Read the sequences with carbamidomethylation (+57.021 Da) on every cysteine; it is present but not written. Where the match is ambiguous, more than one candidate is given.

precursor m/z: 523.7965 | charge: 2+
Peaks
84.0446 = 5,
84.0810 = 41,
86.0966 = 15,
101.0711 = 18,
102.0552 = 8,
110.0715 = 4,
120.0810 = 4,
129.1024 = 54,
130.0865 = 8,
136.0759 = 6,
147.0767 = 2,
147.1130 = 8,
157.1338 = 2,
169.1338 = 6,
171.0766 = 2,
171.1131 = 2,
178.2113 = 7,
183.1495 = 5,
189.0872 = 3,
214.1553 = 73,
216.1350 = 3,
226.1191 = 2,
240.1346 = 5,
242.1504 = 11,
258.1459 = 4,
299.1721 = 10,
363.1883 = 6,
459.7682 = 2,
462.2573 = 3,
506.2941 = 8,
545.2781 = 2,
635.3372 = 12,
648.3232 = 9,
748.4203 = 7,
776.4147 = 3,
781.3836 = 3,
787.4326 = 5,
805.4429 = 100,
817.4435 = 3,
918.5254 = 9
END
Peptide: QLKTNIN(+0.98)SK
Assignment confidence: 85%
Not ruled out: QLKTN(+0.98)INSK [10%]
Same sequence; the site is what is uncertain.
Calculated monoisotopic mass: 1045.5768 Da
Mass error: +1.6 ppm
Explained intensity: 74%
Residues the ladder does not order: K3-N5, I6-S8
What each peak is (top candidate):
805.44,y7
214.16,a2
129.10,y1-H2O
84.08,Imm-K-NH3
101.07,a1
86.10,Imm-L/I
242.15,b2
918.53,y8
147.11,y1
130.09,y1-NH3
787.43,y7-H2O
84.04,Imm-Q-NH3
462.26,y4
216.14,y2-H2O
459.77,y8 2+

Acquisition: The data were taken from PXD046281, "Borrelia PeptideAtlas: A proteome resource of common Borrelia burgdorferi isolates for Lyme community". Species: Borreliella burgdorferi.